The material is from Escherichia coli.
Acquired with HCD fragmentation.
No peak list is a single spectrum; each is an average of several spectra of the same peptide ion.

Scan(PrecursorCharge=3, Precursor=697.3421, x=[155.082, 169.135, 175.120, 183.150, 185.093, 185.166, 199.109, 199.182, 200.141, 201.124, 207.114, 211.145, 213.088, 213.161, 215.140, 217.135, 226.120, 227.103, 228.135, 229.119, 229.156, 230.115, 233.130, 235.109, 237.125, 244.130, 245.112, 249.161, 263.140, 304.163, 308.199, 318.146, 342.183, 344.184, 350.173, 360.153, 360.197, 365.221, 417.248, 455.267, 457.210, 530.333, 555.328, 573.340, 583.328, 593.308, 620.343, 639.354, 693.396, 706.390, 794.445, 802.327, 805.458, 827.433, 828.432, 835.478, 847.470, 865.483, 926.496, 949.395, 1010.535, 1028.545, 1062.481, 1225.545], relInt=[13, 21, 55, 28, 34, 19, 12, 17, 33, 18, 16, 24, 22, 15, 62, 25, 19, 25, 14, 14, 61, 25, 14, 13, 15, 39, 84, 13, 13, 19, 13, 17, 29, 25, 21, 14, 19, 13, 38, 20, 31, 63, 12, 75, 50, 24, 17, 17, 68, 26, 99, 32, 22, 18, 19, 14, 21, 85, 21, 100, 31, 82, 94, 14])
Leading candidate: DPPFDTEFIYATYILER
Certainty: high
Runners-up: -
Calculated mass: 2089.0044 Da | Explained intensity: 47% | Backbone bonds with an ion: 12 of 16
Annotation: 175.120 -> y1; 304.163 -> y2; 417.248 -> y3; 530.333 -> y4; 693.396 -> y5; 794.445 -> y6; 865.483 -> y7; 1028.545 -> y8; 213.088 -> b2; 457.210 -> b4; 802.327 -> b7; 949.395 -> b8; 1062.481 -> b9; 1225.545 -> b10; 847.470 -> y7-H2O; 1010.535 -> y8-H2O; 185.093 -> a2; 207.114 -> int. YA-CO; 235.109 -> int. YA; 342.183 -> int. PPF; 360.153 -> int. PFD